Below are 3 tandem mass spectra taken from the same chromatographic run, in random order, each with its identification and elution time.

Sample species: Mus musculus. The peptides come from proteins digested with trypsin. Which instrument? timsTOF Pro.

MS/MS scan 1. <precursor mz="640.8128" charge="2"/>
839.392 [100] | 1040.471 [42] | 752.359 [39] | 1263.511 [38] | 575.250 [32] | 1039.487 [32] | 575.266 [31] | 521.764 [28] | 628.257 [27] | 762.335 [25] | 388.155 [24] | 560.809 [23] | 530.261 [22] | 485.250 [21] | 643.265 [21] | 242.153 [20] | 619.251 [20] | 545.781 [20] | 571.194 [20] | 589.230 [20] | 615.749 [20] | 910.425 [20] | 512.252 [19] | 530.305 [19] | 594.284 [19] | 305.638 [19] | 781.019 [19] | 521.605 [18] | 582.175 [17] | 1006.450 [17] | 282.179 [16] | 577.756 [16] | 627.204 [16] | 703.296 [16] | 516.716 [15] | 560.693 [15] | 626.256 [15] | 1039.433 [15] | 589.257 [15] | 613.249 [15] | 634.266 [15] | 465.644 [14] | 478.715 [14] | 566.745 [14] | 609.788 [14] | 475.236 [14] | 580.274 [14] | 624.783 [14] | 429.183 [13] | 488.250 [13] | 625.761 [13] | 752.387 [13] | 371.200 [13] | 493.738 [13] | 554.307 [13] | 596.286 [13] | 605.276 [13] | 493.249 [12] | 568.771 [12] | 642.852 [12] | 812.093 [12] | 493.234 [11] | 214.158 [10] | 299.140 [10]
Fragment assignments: 493.249 [y_4], 594.284 [y_5 +T], 752.359 [y_7 +SA], 839.392 [y_8 +S], 910.425 [y_9 +A], 1039.487 [y_10 +E], 242.153 [b_2 +LQ], 371.200 [b_3 +E], 475.236 [y_4-H2O], 575.266 [y_11-H2O++], 214.158 [a_2]
Ranked matches: {"LQEASSATSQMK": 0.99}
RT (min): 13.9

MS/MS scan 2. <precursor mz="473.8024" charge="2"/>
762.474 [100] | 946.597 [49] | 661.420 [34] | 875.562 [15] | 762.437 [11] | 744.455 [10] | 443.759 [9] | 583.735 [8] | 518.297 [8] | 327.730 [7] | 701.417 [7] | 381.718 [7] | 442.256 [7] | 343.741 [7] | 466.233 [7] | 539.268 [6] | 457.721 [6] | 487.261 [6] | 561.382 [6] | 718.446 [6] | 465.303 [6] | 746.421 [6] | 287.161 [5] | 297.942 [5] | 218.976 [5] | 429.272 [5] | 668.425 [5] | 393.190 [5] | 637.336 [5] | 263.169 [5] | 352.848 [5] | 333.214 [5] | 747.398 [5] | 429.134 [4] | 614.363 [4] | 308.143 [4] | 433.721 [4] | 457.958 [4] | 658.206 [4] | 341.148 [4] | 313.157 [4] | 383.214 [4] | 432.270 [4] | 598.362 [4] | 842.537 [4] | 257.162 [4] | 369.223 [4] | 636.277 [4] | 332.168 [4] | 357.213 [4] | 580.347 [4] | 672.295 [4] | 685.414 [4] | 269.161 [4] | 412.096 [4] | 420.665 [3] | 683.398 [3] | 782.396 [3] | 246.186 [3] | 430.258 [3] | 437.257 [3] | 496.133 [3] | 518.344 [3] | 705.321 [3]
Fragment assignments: 246.186 [y_2 +VK], 333.214 [y_3 +S], 661.420 [y_6 +TKV], 762.474 [y_7 +T], 875.562 [y_8 +I], 701.417 [b_7], 744.455 [y_7-H2O], 429.272 [y_8-H2O++], 683.398 [b_7-H2O], 946.597 [parent]
Ranked matches: {"AITTKVSVK": 0.98}
RT (min): 12.7

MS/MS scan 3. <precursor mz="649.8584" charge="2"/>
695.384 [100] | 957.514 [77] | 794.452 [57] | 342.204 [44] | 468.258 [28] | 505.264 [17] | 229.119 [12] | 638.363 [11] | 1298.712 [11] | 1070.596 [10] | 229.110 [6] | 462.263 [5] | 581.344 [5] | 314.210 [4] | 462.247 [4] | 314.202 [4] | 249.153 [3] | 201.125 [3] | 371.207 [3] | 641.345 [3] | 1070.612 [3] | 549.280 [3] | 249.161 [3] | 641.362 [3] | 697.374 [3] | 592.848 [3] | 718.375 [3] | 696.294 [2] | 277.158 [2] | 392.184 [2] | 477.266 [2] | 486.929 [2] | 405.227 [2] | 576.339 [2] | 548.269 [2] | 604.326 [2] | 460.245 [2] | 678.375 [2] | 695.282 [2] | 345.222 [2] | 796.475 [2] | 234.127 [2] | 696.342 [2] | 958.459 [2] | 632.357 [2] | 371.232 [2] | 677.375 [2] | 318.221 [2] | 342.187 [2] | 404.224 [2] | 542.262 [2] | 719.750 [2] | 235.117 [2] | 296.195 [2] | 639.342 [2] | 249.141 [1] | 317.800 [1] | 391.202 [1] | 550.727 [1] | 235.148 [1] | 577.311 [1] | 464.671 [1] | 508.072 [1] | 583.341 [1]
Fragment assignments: 371.207 [y_3 +HSK], 468.258 [y_4 +P], 581.344 [y_5 +L], 638.363 [y_6 +G], 695.384 [y_7 +G], 794.452 [y_8 +V], 957.514 [y_9 +Y], 1070.596 [y_10 +I], 229.119 [b_2 +DL], 342.204 [b_3 +I], 505.264 [b_4 +Y], 604.326 [b_5 +V], 718.375 [b_7 +GG], 677.375 [y_7-H2O], 583.341 [y_11-H2O++], 201.125 [a_2], 314.210 [a_3], 576.339 [a_5], 641.345 [parent-NH3++], 1298.712 [parent], 405.227 [internal GLPH]
Ranked matches: {"DLIYVGGLPHSK": 0.99}
RT (min): 32.4